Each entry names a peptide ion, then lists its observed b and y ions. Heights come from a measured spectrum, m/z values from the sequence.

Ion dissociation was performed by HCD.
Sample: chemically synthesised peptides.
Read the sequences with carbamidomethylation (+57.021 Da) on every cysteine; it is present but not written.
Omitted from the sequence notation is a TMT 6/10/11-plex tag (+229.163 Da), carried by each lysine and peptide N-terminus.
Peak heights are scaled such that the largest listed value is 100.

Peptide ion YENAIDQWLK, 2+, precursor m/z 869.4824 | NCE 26
376.28, 58 [y1]; 393.23, 23 [b1]; 489.36, 28 [y2]
522.28, 31 [b2]; 636.32, 15 [b3]; 675.44, 20 [y3]
707.36, 25 [b4]; 803.50, 87 [y4]; 820.44, 29 [b5]
918.52, 30 [y5]; 935.47, 100 [b6]; 1031.61, 15 [y6]
1063.53, 22 [b7]; 1102.65, 12 [y7]; 1216.69, 19 [y8]
1249.61, 17 [b8]; 1345.73, 16 [y9]; 1362.69, 22 [b9]

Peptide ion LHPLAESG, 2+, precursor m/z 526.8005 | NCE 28
163.07, 17 [y2]; 292.11, 5 [y3]; 343.25, 12 [b1]
345.73, 50 [b4^2]; 363.15, 5 [y4]; 381.25, 88 [b5^2]
445.77, 100 [b6^2]; 476.24, 1 [y5]; 480.31, 96 [b2]
489.28, 29 [b7^2]; 573.29, 20 [y6]; 577.37, 3 [b3]
690.45, 23 [b4]; 761.49, 11 [b5]; 890.53, 5 [b6]

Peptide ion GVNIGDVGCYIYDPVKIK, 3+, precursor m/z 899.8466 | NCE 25
376.28, 5 [y1]; 386.26, 2 [b2]; 423.81, 1 [y3^2]
489.36, 2 [y2]; 521.87, 100 [y5^2]; 579.39, 4 [y6^2]
613.39, 3 [b4]; 660.92, 4 [y7^2]; 717.46, 1 [y8^2]
785.44, 9 [b6]; 798.99, 1 [y9^2]; 846.62, 1 [y3]
884.50, 4 [b7]; 907.52, 2 [y11^2]; 941.53, 2 [b8]
957.05, 12 [y12^2]; 1014.57, 1 [y13^2]; 1042.74, 7 [y5]
1043.08, 4 [y14^2]; 1101.56, 3 [b9]; 1105.09, 4 [b16^2]
1156.64, 2 [y16^2]; 1157.77, 4 [y6]; 1161.63, 6 [b17^2]
1264.62, 3 [b10]; 1320.83, 3 [y7]; 1377.70, 2 [b11]
1540.77, 1 [b12]; 1655.79, 20 [b13]

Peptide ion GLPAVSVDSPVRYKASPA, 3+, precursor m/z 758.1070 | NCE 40
187.11, 26 [y2]; 274.14, 4 [y3]; 287.19, 64 [b1]
400.28, 81 [b2]; 497.33, 4 [b3]; 511.30, 2 [y7^2]
568.37, 40 [b4]; 609.36, 6 [y9^2]; 652.88, 100 [y10^2]
667.43, 24 [b5]; 702.43, 6 [y5]; 704.41, 3 [b12^2]
710.39, 2 [y11^2]; 754.47, 15 [b6]; 759.93, 2 [y12^2]
803.44, 5 [y13^2]; 852.98, 6 [y14^2]; 865.50, 7 [y6]
888.50, 3 [y15^2]; 937.02, 25 [y16^2]; 968.56, 29 [b8]
993.56, 2 [y17^2]; 1021.60, 3 [y7]; 1055.59, 5 [b9]
1217.72, 3 [y9]; 1304.75, 9 [y10]; 1419.78, 3 [y11]
1518.85, 1 [y12]; 1605.88, 3 [y13]

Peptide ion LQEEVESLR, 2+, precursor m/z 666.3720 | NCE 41
175.12, 100 [y1]; 288.20, 13 [y2]; 343.25, 51 [b1]
375.24, 56 [y3]; 471.31, 31 [b2]; 504.28, 9 [y4]
600.36, 36 [b3]; 603.35, 30 [y5]; 729.40, 92 [b4]
732.39, 22 [y6]; 828.47, 35 [b5]; 861.43, 13 [y7]
957.51, 34 [b6]; 989.49, 23 [y8]; 1044.54, 17 [b7]